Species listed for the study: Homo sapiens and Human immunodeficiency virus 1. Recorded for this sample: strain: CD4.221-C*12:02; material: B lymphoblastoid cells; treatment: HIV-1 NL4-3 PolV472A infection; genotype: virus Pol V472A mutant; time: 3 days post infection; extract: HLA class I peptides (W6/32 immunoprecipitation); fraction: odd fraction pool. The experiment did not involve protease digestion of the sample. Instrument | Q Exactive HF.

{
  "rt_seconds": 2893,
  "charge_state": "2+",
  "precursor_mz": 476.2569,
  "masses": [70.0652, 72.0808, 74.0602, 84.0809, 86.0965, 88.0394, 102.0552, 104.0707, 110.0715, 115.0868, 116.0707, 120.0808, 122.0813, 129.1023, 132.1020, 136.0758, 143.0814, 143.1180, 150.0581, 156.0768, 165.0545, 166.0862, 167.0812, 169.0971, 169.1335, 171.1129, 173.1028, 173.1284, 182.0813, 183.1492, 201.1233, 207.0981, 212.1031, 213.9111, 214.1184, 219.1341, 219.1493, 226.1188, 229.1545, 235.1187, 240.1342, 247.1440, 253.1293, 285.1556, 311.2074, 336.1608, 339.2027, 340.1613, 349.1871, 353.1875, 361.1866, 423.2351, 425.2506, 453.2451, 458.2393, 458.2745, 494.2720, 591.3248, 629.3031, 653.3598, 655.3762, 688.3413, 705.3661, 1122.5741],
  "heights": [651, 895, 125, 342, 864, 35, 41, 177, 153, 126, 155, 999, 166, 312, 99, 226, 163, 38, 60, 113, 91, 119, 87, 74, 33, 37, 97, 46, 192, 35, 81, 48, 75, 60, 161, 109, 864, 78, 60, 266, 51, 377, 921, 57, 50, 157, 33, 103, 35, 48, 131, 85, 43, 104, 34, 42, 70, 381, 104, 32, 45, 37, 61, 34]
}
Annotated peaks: immonium P (70.07); immonium V (72.08); immonium L/I (86.10); immonium H (110.07); immonium F (120.08); int(GI-CO) (143.12); y1 (156.08); int(PA) (169.10); int(GI) (171.11); int(NP) (212.10); int(VN) (214.12); a2 (219.15); int(PAG) (226.12); y2-H2O (235.12); b2 (247.14); y2 (253.13); int(PAGI) (339.20); int(NPAG) (340.16); y7 2+ (353.19); b3 (361.19); y4 (423.24); b4 (458.24); y5 (494.27); y6 (591.32); y7-NH3 (688.34); y7 (705.37)
Top candidate: FVNPAGIPH (99%)
Modified residues: none; Precursor error: +1.9 ppm; Intensity explained: 66%; Backbone bonds with an ion: 6 of 8; From protein: Nuclear RNA export factor 3 (NXF3, Q9H4D5); Organism: Homo sapiens; Precursor neutral mass: 950.499 Da